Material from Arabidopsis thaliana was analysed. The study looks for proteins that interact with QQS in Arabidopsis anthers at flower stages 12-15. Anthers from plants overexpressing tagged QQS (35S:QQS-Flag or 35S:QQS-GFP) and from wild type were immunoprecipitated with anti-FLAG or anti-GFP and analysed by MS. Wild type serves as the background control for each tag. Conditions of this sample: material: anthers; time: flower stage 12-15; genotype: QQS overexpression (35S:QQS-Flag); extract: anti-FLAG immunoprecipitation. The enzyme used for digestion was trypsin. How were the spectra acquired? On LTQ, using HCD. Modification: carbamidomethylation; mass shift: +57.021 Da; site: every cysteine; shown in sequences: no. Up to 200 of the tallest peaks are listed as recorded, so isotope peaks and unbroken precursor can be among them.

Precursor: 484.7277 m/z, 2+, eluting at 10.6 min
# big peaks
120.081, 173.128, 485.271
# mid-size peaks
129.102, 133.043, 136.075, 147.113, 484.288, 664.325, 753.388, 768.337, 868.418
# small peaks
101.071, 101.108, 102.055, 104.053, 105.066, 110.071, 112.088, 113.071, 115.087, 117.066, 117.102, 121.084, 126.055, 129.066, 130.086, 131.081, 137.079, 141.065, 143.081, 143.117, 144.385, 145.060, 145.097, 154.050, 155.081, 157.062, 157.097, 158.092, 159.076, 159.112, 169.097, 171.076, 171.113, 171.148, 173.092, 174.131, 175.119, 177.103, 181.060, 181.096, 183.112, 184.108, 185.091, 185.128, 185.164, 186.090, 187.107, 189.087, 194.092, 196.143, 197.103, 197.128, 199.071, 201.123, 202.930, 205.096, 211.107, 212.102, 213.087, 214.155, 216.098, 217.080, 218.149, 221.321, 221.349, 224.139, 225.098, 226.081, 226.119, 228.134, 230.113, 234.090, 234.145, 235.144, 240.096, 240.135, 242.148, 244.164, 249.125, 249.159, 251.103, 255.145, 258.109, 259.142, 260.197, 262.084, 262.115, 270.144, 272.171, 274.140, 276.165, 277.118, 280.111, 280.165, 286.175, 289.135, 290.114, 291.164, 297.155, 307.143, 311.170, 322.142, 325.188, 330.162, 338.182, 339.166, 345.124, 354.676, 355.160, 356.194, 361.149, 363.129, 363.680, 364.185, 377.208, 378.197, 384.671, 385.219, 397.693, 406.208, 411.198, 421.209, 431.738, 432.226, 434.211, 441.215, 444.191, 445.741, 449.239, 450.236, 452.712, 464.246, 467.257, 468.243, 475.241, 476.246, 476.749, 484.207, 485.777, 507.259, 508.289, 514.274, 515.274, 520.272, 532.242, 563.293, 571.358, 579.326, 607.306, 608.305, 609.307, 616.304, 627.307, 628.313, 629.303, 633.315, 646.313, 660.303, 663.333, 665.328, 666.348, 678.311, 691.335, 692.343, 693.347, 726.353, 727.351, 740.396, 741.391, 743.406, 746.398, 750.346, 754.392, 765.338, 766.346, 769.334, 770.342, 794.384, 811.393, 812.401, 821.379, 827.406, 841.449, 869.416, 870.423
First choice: SLCTTVCK
ID confidence: 90%
Alternatives: none close
Modified residues: only the fixed ones
Calculated monoisotopic mass: 967.4467 Da
Precursor mass error: -6.0 ppm
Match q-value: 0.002
Neutral mass: 967.441 Da
Fragment matches: 101.108 (imm. K) | 129.102 (y1-H2O) | 130.086 (y1-NH3) | 133.043 (imm. C(cam)) | 147.113 (y1) | 173.128 (a2) | 174.131 (a2 M+1) | 183.112 (b2-H2O) | 201.123 (b2) | 289.135 (y2-H2O) | 290.114 (y2-NH3) | 307.143 (y2) | 384.671 (y6^2) | 406.208 (y3) | 441.215 (y7^2) | 444.191 (b4-H2O) | 507.259 (y4) | 608.305 (y5) | 609.307 (y5 M+1) | 768.337 (y6) | 769.334 (y6 M+1) | 770.342 (y6 M+2)